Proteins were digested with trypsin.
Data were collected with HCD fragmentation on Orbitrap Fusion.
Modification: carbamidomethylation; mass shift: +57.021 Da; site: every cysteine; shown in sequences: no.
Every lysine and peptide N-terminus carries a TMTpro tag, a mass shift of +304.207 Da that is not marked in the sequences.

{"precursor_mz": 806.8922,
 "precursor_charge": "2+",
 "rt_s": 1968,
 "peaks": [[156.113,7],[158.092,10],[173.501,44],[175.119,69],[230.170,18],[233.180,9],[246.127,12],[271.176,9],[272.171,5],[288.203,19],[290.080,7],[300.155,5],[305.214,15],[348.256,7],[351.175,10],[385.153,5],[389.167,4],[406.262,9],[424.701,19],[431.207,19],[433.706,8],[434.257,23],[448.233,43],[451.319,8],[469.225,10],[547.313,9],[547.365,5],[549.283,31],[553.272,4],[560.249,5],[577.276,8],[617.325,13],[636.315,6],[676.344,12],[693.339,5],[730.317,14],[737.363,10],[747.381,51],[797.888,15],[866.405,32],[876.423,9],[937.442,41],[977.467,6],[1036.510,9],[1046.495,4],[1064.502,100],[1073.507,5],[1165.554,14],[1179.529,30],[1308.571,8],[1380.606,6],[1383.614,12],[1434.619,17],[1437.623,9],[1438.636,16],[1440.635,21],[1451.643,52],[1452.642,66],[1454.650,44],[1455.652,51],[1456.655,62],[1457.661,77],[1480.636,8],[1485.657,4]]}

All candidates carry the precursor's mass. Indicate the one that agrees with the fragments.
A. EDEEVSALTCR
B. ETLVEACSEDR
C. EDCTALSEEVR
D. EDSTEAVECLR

D, i.e. EDSTEAVECLR. b and y ions matched to peaks: 5 for A, 3 for B, 5 for C and 18 for D.

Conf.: 99%
Peak identities: 175.119 is y1; 288.203 is y2; 448.233 is y3; 577.276 is y4; 676.344 is y5; 747.381 is y6; 876.423 is y7; 977.467 is y8; 1064.502 is y9; 1179.529 is y10; 434.257 is b1; 549.283 is b2; 636.315 is b3; 737.363 is b4; 866.405 is b5; 937.442 is b6; 1036.510 is b7; 1165.554 is b8; 158.092 is y1-NH3; 271.176 is y2-NH3; 431.207 is y3-NH3; 560.249 is y4-NH3; 1046.495 is y9-H2O; 406.262 is a1; 797.888 is precursor-H2O²⁺; 290.080 is internal EC; 300.155 is internal EAV; 389.167 is internal STEA; 305.214 is cleaved tag